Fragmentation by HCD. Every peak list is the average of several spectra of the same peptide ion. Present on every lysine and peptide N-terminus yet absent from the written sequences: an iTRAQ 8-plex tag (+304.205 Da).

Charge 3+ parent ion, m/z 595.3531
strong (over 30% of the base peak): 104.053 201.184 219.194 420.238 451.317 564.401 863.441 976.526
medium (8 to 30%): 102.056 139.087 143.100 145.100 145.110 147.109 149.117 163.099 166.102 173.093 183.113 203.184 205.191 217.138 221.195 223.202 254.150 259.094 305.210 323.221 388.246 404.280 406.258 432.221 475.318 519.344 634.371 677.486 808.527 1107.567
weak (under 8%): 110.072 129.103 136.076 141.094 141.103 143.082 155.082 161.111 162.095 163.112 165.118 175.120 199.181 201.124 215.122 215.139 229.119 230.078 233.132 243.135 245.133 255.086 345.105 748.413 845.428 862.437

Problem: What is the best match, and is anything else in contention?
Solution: TLDNDIMLIK, probability 99%

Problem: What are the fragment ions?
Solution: 104.053: imm. M, 201.124: int LD-CO, 217.138: int IM-CO, 229.119: int LD, 230.078: int DN, 245.133: int IM, 305.210: tag ion, 345.105: int DND, 406.258: b1, 451.317: y1, 519.344: b2, 564.401: y2, 634.371: b3, 677.486: y3, 748.413: b4, 808.527: y4, 845.428: b5-H2O, 863.441: b5, 976.526: b6, 1107.567: b7

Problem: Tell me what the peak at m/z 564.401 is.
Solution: Ion: y2. m/z: 564.401. Corresponds to the last 2 residues (IK), charge 1+.

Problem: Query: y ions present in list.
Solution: y1, y2, y3 and y4.